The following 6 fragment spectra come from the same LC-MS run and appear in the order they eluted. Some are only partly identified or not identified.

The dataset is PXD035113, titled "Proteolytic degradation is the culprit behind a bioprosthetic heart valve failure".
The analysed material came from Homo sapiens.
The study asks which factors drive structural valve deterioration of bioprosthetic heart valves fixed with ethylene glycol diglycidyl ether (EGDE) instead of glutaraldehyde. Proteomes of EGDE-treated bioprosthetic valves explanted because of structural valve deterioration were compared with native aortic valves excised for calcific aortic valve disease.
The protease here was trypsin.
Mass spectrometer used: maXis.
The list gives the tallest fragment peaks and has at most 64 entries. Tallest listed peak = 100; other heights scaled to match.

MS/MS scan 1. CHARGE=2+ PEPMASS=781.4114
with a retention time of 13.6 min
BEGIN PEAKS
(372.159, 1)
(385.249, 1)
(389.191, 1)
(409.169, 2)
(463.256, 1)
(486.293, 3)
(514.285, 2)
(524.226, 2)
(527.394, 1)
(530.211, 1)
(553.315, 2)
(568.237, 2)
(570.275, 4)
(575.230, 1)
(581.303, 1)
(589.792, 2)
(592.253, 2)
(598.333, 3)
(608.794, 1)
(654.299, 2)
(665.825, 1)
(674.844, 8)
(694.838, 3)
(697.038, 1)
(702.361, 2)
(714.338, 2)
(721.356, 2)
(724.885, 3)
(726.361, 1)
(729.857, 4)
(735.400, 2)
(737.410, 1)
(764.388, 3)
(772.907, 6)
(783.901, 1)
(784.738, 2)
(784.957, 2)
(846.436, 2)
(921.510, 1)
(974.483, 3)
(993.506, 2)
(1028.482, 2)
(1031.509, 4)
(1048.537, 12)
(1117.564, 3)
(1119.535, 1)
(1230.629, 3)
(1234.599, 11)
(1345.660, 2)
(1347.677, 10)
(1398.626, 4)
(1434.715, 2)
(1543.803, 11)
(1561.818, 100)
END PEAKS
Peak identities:
m/z 385.249: b4
m/z 486.293: a5
m/z 514.285: b5
m/z 581.303: y6-NH3
m/z 598.333: y6
m/z 608.794: y12-H2O^2
m/z 665.825: y13-NH3^2
m/z 735.400: y7
m/z 772.907: parent-NH3^2
m/z 846.436: y8-NH3
m/z 974.483: y9-NH3
m/z 1031.509: y10-NH3
m/z 1048.537: y10
m/z 1117.564: b10
m/z 1230.629: b11
m/z 1234.599: y12
m/z 1347.677: y13
m/z 1561.818: parent
What it could be: {"LTIGEGQQHH[+15.9949]LGGAK": "70%"}

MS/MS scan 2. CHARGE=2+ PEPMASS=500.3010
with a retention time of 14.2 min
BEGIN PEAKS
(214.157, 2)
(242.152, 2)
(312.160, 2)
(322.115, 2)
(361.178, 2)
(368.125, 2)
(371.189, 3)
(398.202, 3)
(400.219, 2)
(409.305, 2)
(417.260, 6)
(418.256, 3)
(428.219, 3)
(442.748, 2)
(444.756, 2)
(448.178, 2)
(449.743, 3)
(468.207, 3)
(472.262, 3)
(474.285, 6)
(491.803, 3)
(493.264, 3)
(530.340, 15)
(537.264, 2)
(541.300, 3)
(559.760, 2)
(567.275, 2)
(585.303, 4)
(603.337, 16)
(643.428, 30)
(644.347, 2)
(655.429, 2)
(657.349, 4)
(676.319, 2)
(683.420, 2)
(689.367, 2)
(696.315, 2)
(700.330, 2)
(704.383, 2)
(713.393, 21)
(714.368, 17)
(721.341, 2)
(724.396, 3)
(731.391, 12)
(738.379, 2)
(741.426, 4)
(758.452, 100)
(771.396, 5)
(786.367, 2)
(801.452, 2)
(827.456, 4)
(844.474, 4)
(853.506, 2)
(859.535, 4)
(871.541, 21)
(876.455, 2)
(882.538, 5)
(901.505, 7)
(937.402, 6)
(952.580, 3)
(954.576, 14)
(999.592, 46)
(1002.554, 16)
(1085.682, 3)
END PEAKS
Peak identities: no ion series assigned
What it could be: no peptide assigned

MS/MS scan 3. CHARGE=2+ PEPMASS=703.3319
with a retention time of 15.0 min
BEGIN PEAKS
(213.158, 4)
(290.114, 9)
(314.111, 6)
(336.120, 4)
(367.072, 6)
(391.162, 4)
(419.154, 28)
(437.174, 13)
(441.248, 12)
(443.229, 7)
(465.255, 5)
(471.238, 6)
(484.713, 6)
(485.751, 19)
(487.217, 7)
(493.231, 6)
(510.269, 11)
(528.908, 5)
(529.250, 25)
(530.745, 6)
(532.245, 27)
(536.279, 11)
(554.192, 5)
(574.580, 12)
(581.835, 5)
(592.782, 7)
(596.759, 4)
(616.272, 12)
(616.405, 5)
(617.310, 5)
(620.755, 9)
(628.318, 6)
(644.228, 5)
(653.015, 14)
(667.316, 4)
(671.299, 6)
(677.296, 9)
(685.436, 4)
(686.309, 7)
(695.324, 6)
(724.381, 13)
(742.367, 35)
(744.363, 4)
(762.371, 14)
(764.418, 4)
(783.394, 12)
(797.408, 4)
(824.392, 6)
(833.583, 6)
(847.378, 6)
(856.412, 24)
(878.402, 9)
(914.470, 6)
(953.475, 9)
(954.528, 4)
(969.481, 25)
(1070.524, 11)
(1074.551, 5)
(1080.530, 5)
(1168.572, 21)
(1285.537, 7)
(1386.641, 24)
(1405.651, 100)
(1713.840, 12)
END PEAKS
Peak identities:
m/z 336.120: b3
m/z 419.154: b4-H2O
m/z 437.174: b4
m/z 441.248: int. LNNV
m/z 493.231: int. DYTL
m/z 529.250: y5
m/z 532.245: b5-H2O
m/z 617.310: y11^2
m/z 628.318: y6
m/z 742.367: y7
m/z 856.412: y8
m/z 969.481: y9
m/z 1070.524: y10
m/z 1405.651: parent
What it could be: {"GDYTLNNVHACAK": "99%"}

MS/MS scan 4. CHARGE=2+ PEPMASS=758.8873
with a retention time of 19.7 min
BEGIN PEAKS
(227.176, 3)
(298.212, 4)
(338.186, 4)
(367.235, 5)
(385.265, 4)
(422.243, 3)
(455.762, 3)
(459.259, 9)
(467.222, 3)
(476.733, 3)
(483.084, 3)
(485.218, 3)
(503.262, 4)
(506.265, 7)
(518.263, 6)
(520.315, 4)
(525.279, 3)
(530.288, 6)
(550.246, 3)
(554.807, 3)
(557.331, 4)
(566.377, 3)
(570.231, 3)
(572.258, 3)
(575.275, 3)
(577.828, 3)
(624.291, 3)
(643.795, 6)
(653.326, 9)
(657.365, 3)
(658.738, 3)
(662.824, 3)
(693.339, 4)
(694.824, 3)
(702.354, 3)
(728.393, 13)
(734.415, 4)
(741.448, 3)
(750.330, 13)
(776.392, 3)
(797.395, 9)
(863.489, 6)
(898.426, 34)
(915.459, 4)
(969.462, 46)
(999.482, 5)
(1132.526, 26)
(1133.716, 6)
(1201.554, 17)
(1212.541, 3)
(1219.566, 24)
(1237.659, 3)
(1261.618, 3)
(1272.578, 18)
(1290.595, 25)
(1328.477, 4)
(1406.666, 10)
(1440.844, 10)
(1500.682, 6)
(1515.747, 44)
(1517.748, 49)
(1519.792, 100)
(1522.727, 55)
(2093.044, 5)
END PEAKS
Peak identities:
m/z 227.176: b2
m/z 298.212: b3
m/z 338.186: y2
m/z 367.235: b4-H2O
m/z 467.222: y3
m/z 653.326: y5
m/z 693.339: y13-H2O^2
m/z 898.426: y8
m/z 969.462: y9
m/z 1132.526: y10
m/z 1201.554: y11-H2O
m/z 1219.566: y11
m/z 1272.578: y12-H2O
m/z 1290.595: y12
What it could be: {"ILASYATGSSVEYR": "99%"}

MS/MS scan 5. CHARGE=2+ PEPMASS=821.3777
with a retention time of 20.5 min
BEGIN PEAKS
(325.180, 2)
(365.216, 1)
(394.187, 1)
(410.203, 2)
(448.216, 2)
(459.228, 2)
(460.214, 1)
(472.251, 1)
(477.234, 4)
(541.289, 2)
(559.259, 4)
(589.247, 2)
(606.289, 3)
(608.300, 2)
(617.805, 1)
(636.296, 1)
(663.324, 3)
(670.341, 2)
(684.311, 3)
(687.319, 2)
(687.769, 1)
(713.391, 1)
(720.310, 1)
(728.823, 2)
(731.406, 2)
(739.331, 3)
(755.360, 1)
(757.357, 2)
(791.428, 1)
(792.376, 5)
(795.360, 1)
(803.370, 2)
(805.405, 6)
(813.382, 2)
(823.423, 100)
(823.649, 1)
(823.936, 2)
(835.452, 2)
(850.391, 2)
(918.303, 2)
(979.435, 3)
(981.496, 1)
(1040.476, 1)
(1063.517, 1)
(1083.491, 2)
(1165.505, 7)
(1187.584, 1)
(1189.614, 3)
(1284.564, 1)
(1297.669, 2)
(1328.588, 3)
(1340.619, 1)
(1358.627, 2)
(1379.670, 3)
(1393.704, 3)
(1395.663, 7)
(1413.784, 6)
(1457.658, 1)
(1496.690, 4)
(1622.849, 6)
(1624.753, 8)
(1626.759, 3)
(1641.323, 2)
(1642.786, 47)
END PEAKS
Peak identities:
m/z 394.187: y3-H2O
m/z 459.228: b4-H2O
m/z 460.214: b4-NH3
m/z 559.259: y4
m/z 663.324: b5
m/z 687.319: y5
m/z 720.310: y10-NH3^2
m/z 728.823: y10^2
m/z 739.331: b11-H2O^2
m/z 792.376: b6
m/z 850.391: y6
m/z 979.435: y7
m/z 1083.491: b8
m/z 1165.505: y8
m/z 1328.588: y9
m/z 1340.619: b10-H2O
m/z 1358.627: b10
What it could be: {"GKQYWEYQFQHQ": "90%"}

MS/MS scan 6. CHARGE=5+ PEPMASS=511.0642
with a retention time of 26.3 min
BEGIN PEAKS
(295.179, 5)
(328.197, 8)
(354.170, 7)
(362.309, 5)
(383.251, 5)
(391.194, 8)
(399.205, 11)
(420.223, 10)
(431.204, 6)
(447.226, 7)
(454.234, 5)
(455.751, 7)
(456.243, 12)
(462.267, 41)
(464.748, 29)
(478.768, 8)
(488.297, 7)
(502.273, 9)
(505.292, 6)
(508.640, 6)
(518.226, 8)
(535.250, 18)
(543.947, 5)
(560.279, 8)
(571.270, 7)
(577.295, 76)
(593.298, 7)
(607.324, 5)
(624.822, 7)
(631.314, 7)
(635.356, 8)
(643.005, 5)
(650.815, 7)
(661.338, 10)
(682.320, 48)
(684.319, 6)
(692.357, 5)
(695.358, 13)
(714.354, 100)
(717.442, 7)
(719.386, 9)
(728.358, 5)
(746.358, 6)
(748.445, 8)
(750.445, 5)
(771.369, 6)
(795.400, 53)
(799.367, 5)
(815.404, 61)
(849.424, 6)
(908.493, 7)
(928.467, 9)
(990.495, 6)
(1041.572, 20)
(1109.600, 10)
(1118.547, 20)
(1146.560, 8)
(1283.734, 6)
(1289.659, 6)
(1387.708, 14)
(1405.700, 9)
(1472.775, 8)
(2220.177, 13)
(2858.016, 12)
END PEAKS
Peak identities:
m/z 399.205: y7-H2O^2
m/z 462.267: y4
m/z 464.748: y8^2
m/z 502.273: b4
m/z 577.295: y5
m/z 631.314: b5
m/z 714.354: y6
m/z 815.404: y7
m/z 1041.572: y9
m/z 1405.700: b11-H2O
What it could be: {"KMLEEIMK[+57.0215]YEASILTHDSSIR": "20%", "KMLEEIMKYE[+57.0215]ASILTHDSSIR": "10%", "KMLEEIM[+57.0215]KYEASILTHDSSIR": "5%"}
Too few site-determining ions to place the modification firmly.